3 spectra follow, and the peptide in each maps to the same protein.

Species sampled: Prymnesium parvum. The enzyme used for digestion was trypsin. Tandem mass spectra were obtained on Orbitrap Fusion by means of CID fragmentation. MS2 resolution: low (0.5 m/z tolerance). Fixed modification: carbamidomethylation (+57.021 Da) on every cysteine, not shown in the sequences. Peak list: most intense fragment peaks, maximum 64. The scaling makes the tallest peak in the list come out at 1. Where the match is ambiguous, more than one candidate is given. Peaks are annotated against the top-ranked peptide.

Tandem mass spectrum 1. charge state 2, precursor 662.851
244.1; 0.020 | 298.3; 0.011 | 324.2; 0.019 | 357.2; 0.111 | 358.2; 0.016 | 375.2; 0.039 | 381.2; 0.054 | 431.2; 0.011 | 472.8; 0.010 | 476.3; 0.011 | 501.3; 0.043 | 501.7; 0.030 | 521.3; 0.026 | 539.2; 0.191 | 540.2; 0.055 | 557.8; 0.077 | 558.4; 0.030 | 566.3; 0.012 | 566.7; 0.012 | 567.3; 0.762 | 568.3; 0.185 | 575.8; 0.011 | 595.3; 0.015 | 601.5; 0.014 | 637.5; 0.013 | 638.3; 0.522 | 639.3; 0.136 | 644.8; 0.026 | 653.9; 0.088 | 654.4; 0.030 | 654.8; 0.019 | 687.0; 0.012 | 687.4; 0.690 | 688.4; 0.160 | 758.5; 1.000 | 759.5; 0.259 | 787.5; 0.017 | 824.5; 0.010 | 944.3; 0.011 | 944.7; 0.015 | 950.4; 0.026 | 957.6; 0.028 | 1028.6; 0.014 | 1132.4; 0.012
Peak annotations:
* 375.2 = y3
* 476.3 = y4
* 687.4 = y6
* 758.5 = y7
* 501.3 = y9++
* 557.8 = y10++
* 381.2 = b4
* 567.3 = b5
* 638.3 = b6
* 950.4 = b9
* 357.2 = y3-H2O
* 539.2 = a5
* 653.9 = prec-H2O++
* 568.3 = b5 isotope
* 639.3 = b6 isotope
* 688.4 = y6 isotope
* 759.5 = y7 isotope
Putative IDs:
1. [-17.0265]-QVLGWAPNTTVR [0.99]

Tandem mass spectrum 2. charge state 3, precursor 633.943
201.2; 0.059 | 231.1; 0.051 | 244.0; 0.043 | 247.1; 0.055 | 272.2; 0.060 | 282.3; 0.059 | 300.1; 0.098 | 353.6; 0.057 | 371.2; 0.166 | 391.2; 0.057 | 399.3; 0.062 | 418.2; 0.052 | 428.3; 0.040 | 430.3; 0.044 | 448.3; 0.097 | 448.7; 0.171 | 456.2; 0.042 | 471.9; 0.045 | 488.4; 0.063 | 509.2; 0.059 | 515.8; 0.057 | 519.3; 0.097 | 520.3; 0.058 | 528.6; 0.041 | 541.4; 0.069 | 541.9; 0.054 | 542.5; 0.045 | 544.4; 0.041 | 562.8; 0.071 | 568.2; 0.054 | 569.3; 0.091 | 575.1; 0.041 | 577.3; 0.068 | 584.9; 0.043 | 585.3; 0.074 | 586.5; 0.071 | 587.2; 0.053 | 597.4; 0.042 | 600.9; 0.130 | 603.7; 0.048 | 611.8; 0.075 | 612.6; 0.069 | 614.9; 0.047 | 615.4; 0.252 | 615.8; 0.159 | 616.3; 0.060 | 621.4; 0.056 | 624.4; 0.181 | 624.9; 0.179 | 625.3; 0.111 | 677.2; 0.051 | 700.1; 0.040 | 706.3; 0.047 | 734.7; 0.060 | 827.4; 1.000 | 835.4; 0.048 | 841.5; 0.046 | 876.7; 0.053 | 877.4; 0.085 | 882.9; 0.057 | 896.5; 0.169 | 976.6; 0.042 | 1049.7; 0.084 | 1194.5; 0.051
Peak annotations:
* 706.3 = y6
* 519.3 = y9++
* 562.8 = y10++
* 827.4 = y15++
* 600.9 = y16+++
* 247.1 = b2
* 677.2 = b6
* 1194.5 = b11
* 877.4 = b16++
Putative IDs:
1. VM[+15.9949]GQNMVSESDMGKDKQ [0.95]

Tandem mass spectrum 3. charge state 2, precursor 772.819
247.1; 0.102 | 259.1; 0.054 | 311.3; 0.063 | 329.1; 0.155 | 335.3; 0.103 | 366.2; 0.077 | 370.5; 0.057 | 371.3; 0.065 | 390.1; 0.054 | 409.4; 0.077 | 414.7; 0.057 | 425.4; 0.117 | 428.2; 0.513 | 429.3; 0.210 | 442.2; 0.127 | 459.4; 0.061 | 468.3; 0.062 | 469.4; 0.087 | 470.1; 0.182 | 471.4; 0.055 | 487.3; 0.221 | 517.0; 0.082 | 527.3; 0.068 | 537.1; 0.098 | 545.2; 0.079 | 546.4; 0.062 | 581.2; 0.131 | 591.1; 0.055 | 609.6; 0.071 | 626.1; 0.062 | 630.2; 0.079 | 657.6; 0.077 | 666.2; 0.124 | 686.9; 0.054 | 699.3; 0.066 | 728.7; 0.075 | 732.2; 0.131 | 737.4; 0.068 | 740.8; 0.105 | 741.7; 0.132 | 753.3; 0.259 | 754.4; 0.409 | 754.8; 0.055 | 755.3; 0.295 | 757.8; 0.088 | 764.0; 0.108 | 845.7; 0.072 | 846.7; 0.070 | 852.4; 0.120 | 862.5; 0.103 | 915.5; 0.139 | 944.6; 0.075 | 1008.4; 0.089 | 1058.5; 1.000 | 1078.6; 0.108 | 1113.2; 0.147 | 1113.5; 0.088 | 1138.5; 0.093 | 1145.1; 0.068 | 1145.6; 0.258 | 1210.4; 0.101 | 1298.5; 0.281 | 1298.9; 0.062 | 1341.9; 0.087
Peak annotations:
* 335.3 = y3
* 537.1 = y5
* 666.2 = y6
* 753.3 = y7
* 852.4 = y8
* 1113.2 = y10
* 1298.5 = y12
* 247.1 = b2
* 1008.4 = b9
* 1210.4 = b11
* 1078.6 = b10-NH3
* 764.0 = prec-H2O++
Putative IDs:
1. VM[+15.9949]GQNM[+15.9949]VSESDMGK [0.99]

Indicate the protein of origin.
NAD-dependent epimerase/dehydratase domain-containing protein (AB1Y20_003681, A0AB34J5H8).

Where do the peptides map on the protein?
QVLGWAPNTTVR (305-316), VMGQNMVSESDMGK (348-361), VMGQNMVSESDMGKDKQ (348-364).

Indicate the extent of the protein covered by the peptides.
Coverage = 29/364 residues = 8%.